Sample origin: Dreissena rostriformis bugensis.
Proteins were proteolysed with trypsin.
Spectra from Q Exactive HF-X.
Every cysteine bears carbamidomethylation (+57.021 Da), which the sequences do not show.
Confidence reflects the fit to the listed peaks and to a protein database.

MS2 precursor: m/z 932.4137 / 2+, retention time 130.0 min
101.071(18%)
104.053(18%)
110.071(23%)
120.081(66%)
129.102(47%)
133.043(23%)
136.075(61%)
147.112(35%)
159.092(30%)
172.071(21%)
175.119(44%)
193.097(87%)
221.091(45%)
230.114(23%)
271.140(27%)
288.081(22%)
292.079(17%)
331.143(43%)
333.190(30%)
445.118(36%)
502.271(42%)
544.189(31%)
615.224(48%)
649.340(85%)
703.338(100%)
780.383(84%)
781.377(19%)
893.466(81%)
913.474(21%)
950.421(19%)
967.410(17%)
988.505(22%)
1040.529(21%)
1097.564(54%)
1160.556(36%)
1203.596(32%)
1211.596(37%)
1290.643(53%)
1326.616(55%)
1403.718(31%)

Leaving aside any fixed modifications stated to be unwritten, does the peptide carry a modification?
Modifications to report: none.

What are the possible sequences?
1. GYEGMDNGFLMFNNVR - 99%

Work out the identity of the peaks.
| m/z | ion |
|---|---|
| 104.053 | Imm-M |
| 120.081 | Imm-F |
| 136.075 | Imm-Y |
| 172.071 | internal NG |
| 175.119 | y1 |
| 193.097 | a2 |
| 221.091 | b2 |
| 502.271 | y4 |
| 649.340 | y5 |
| 780.383 | y6 |
| 893.466 | y7 |
| 1040.529 | y8 |
| 1097.564 | y9 |
| 1211.596 | y10 |
| 1326.616 | y11 |

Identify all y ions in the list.
y1, y4, y5, y6, y7, y8, y9, y10 and y11.